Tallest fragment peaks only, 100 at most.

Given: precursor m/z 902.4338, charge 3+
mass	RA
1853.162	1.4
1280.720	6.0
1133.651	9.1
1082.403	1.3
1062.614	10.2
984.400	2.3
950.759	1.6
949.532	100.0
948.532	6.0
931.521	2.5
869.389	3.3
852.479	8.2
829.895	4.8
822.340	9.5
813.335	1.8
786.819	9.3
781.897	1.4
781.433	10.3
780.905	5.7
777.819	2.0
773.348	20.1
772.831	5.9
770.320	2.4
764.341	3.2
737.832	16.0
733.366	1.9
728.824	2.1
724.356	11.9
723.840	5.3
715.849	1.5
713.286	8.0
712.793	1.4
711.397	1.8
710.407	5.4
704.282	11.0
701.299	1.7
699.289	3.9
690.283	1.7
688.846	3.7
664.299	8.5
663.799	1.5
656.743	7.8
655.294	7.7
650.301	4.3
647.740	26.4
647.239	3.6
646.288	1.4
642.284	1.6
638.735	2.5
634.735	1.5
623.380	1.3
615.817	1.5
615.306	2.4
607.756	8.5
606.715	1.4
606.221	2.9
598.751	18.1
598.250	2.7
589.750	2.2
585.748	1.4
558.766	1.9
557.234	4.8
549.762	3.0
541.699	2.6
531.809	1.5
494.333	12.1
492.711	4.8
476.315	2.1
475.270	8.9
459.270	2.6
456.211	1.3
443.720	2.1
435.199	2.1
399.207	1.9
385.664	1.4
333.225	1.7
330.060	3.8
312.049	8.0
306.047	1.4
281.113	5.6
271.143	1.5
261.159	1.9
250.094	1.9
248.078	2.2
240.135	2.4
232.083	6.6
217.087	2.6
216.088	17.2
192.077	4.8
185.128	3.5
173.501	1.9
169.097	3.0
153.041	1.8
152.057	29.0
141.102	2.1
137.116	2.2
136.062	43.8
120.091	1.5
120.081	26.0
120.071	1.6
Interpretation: R(+10)R(+10)GSS(ph)GS(ph)VDETLFALPAASEPVIR(+10)
Confidence: 80%
Close rivals: R(+10)R(+10)GS(ph)SGS(ph)VDETLFALPAASEPVIR(+10) (prob. 15%)
The doubt is over which residue is modified.
Species: Homo sapiens
Precursor neutral mass: 2704.280 Da
Peak labels for the leading candidate: 120.08 [immonium F], 141.10 [int(PA-CO)], 169.10 [int(PA)], 185.13 [y1], 240.14 [int(PAA)], 261.16 [int(LF)], 333.23 [b2], 385.66 [b7-H3PO4++], 435.20 [b8-H3PO4++], 456.21 [int(PAASE)], 459.27 [b4-H2O], 475.27 [y9++], 476.32 [y4-H2O], 492.71 [b9-H3PO4++], 494.33 [y4], 531.81 [y10++], 541.70 [b9++], 557.23 [b10-H3PO4++], 606.22 [b10++], 606.72 [b10++ 13C], 607.76 [b11-H3PO4++], 623.38 [y5], 647.74 [b11-H2O++], 656.74 [b11++], 664.30 [b12-H3PO4++], 701.30 [b6], 704.28 [b12-H2O++], 710.41 [y6], 713.29 [b12++], 737.83 [b13-H3PO4++], 770.32 [b7-H3PO4], 773.35 [b14-H3PO4++], 777.82 [b13-H2O++], 786.82 [b13++], 813.34 [b14-H2O++], 822.34 [b14++], 829.90 [b15-H3PO4++], 852.48 [y8], 869.39 [b8-H3PO4], 931.52 [y9-H2O], 949.53 [y9], 1062.61 [y10], 1133.65 [y11], 1280.72 [y12]

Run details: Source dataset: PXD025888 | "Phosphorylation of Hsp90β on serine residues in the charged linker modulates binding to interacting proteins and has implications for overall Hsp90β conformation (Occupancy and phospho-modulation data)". Organism: Homo sapiens. Mass spectrometer used: Orbitrap Fusion.